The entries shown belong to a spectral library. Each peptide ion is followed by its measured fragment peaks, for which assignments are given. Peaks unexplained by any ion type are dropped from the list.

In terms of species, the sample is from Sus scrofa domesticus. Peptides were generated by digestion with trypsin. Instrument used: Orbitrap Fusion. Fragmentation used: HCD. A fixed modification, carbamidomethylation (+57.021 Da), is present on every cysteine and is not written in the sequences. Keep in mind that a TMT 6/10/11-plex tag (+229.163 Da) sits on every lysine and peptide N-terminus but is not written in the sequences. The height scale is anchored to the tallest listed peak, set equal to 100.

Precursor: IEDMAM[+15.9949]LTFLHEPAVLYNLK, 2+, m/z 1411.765
110.071 [14] [Imm-H]  120.081 [11] [Imm-F]  230.170 [100] [whole tag]  315.258 [25] [a1]  343.253 [24] [b1]  376.276 [66] [y1]  472.295 [29] [b2]  489.359 [38] [y2]  587.323 [93] [b3]  603.402 [39] [y3]
718.362 [18] [b4]  766.465 [25] [y4]  789.396 [17] [b5]  872.434 [22] [b6-CH4SO]  879.539 [27] [y5]  978.609 [14] [y6]  1086.570 [19] [b8-CH4SO]  1146.705 [53] [y8]  1379.771 [19] [prec-CH4SO++]
Conf.: 0.95

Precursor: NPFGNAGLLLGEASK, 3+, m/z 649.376
120.081 [3] [Imm-F]  143.118 [3] [internal-GL-CO]  159.076 [2] [internal-AS]  171.112 [3] [internal-GL]  172.071 [2] [internal-GN]  186.087 [1] [internal-NA]  187.071 [4] [internal-GE]  199.180 [7] [internal-LL-CO]  227.175 [3] [internal-LL]  230.170 [21] [whole tag]
243.108 [1] [internal-GNA]  258.108 [2] [internal-GEA]  284.197 [3] [internal-GLL]  300.155 [3] [internal-LGE]  344.213 [16] [b1]  376.275 [27] [y1]  441.266 [2] [b2]  445.298 [2] [y2-H2O]  463.307 [44] [y2]  534.345 [33] [y3]
560.338 [2] [a3]  588.334 [10] [b3]  645.358 [8] [b4]  663.387 [14] [y4]  702.398 [4] [y5-H2O]  720.408 [66] [y5]  731.404 [2] [a5]  759.398 [23] [b5]  802.441 [2] [a6]  815.480 [2] [y6-H2O]
830.435 [11] [b6]  833.491 [18] [y6]  859.461 [2] [a7]  870.429 [4] [b7-NH3]  887.456 [100] [b7]  946.574 [4] [y7]  972.545 [12] [a8]  983.515 [2] [b8-NH3]  1000.540 [53] [b8]  1113.623 [10] [b9]
Conf.: 0.99

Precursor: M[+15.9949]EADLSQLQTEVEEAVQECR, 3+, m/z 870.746
101.071 [15] [Imm-Q]  175.118 [30] [y1]  183.112 [12] [internal-LS-H2O]  201.123 [16] [internal-LS]  213.086 [15] [internal-TE-H2O]  216.097 [19] [internal-SQ]  229.118 [14] [internal-DL]  230.170 [50] [whole tag]  231.097 [16] [internal-TE]  242.149 [15] [internal-QL]
318.123 [11] [y2-NH3]  335.149 [38] [y2]  464.191 [18] [y3]  575.225 [12] [y4-NH3]  577.283 [13] [b3]  592.249 [40] [y4]  628.313 [38] [b4-CH4SO]  691.317 [37] [y5]  692.312 [100] [b4]  741.397 [17] [b5-CH4SO]
762.355 [44] [y6]  805.395 [54] [b5]  828.429 [18] [b6-CH4SO]  874.414 [25] [b6-H2O]  891.399 [38] [y7]  956.488 [27] [b7-CH4SO]  1069.572 [11] [b8-CH4SO]  1119.507 [36] [y9]  1133.568 [22] [b8]  1248.550 [13] [y10]
1349.597 [16] [y11]
Conf.: 0.99

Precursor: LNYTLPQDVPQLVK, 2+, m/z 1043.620
230.170 [100] [whole tag]  315.259 [12] [a1]  339.203 [8] [internal-LPQ]  341.145 [13] [internal-PQD]  343.255 [21] [b1]  376.275 [57] [y1]  457.297 [19] [b2]  475.344 [12] [y2]  588.427 [14] [y3]  592.364 [11] [a3]
620.359 [16] [b3]  721.407 [43] [b4]  806.494 [9] [a5]  813.539 [50] [y5]  834.492 [35] [b5]  912.608 [14] [y6]
Conf.: 0.99